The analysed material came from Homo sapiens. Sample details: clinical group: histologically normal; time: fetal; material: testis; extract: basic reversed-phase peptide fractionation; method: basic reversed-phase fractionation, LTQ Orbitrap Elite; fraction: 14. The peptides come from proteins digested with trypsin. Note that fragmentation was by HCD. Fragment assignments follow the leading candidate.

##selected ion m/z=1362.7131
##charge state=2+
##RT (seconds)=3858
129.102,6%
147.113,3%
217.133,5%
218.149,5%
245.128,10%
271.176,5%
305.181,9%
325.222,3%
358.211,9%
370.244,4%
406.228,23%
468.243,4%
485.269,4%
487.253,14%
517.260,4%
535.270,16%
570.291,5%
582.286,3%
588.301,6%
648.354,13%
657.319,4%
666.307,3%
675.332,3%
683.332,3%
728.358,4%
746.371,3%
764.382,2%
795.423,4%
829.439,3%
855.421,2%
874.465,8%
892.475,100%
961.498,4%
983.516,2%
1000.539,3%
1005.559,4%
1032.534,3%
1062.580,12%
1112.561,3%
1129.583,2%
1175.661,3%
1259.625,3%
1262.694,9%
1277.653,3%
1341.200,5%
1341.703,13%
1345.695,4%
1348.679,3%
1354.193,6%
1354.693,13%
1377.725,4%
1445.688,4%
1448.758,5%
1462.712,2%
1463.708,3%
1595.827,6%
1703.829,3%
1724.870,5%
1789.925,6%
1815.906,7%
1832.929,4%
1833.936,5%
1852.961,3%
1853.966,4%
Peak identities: y1-H2O (129.102); y1 (147.113); int PF-CO (217.133); y2 (218.149); int PF (245.128); b2 (271.176); y3 (305.181); int IPF (358.211); b3 (370.244); y4 (406.228); b4-NH3 (468.243); b4 (485.269); int PFLE (487.253); y5-H2O (517.260); y5 (535.270); b5-NH3 (582.286); int PFLET (588.301); y6 (648.354); int PFLETS (675.332); b6-NH3 (683.332); y7 (795.423); b8-NH3 (855.421); y8-H2O (874.465); y8 (892.475); b9-NH3 (983.516); b9 (1000.539); y9 (1005.559); y10 (1062.580); b10-NH3 (1112.561); b10 (1129.583); y11 (1175.661); b11-NH3 (1259.625); y12 (1262.694); precursor-NH3^2 (1354.193); precursor-NH3^2 13C (1354.693); y13 (1377.725); b13-NH3 (1445.688); y14 (1448.758); b13 (1462.712); b13 13C (1463.708); y15 (1595.827); y16 (1724.870); b17-NH3 (1815.906); b17 (1832.929); b17 13C (1833.936); y17 (1852.961); y17 13C (1853.966)
Rank 1: (+43.01)-KVVDNTTAKEFADSLGIPFLETSAK [99%]
Molecular formula: C121H194N30O41; Calculated mass: 2723.4018 Da; Error: +3.6 ppm; Bonds covered: 20 of 24; Measured neutral mass: 2723.412 Da